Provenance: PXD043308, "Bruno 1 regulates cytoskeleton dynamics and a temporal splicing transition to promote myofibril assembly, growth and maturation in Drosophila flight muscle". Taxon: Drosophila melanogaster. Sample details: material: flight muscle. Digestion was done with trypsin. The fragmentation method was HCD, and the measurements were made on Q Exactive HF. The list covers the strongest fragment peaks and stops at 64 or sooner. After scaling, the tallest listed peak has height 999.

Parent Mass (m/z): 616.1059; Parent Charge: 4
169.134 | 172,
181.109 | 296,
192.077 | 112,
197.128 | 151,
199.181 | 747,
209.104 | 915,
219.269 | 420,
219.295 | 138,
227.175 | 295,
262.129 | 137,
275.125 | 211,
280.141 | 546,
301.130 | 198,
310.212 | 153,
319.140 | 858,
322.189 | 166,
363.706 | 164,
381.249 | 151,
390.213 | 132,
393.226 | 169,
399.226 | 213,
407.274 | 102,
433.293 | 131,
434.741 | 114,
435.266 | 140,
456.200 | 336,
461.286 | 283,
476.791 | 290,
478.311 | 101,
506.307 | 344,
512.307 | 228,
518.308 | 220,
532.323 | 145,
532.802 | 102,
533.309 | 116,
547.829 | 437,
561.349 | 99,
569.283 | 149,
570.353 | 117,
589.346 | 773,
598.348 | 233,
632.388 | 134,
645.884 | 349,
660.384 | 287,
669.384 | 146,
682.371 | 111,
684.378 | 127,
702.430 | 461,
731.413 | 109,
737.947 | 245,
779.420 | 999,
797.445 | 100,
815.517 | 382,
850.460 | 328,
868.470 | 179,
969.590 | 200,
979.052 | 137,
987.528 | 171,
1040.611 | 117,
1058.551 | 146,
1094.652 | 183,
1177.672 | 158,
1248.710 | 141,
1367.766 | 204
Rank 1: IIAHAPVLHAAPVLAHAPLLHHY
Certainty: firm, 99%
PTMs: none | Formula: C118H181N33O25 | Calculated monoisotopic mass: 2460.3906 Da | Intensity explained: 77% | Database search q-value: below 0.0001 | From protein: GEO11286p1 (CG7072, Q5U126) | Protein's organism: Drosophila melanogaster | Neutral mass: 2460.394 Da | Order not fixed by the main ion series: A3-H4, P6-V7, P12-V13, H22-Y23
Peak assignments: 169.134 -> int. PV-CO, 181.109 -> int. AH-CO, 197.128 -> int. PV, 199.181 -> a2, 209.104 -> int. AH, 227.175 -> b2, 275.125 -> int. HH, 280.141 -> int. AHA, 301.130 -> y2-H2O, 310.212 -> int. PVL, 319.140 -> y2, 322.189 -> int. IAH, 381.249 -> int. APVL, 390.213 -> y6(2+), 393.226 -> int. IAHA, 407.274 -> a4, 435.266 -> b4, 456.200 -> y3, 461.286 -> int. PLLH, 476.791 -> b9(2+), 478.311 -> a5, 506.307 -> b5, 512.307 -> b10(2+), 518.308 -> int. PVLHA, 547.829 -> b11(2+), 569.283 -> y4, 589.346 -> int. PVLHAA, 598.348 -> int. PLLHH, 645.884 -> b13(2+), 682.371 -> y5, 684.378 -> y12(2+), 702.430 -> b7, 737.947 -> b15(2+), 779.420 -> y6, 815.517 -> b8, 850.460 -> y7, 987.528 -> y8, 1058.551 -> y9, 1094.652 -> b11, 1367.766 -> y12